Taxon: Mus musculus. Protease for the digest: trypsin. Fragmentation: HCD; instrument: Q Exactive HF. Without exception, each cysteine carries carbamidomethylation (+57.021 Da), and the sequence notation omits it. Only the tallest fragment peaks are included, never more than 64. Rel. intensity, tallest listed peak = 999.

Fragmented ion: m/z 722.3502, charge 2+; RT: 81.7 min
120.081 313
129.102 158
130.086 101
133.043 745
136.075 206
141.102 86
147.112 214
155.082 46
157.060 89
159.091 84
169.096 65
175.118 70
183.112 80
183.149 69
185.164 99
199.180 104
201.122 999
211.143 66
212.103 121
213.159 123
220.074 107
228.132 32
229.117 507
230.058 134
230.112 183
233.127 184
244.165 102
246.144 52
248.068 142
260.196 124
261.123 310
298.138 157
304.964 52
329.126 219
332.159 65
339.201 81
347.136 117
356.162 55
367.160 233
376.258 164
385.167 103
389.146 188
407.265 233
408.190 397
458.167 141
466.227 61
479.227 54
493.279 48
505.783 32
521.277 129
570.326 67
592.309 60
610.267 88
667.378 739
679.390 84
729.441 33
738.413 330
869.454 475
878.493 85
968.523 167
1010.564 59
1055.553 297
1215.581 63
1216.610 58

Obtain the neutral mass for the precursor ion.
It comes to 1442.686 Da, via (m/z − 1.00728) × 2.

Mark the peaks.
147.112 y(1) +K; 260.196 y(2) +L; 407.265 y(3) +F; 570.326 y(4) +Y; 667.378 y(5) +P; 738.413 y(6) +A; 869.454 y(7) +M; 968.523 y(8) +V; 1055.553 y(9) +S; 1215.581 y(10) +C; 229.117 b(2) +DL; 389.146 b(3) +C; 129.102 y(1)-H2O; 130.086 y(1)-NH3; 458.167 b(4)-H2O; 201.122 a(2); 141.102 int AP-CO; 169.096 int AP; 220.074 int CS-CO; 230.058 int CS-H2O; 233.127 int PY-CO; 248.068 int CS; 261.123 int PY; 329.126 int CSV-H2O; 332.159 int APY; 347.136 int CSV; 408.190 int PYF; 479.227 int APYF; 521.277 int PYFL; 120.081 F immonium; 133.043 C(cam) immonium; 136.075 Y immonium

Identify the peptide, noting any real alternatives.
DLCSVMAPYFLK
P(correct): 99%

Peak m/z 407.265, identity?
Assignment for m/z 407.265: y(3), i.e. the last 3 residues (FLK), charge 1+.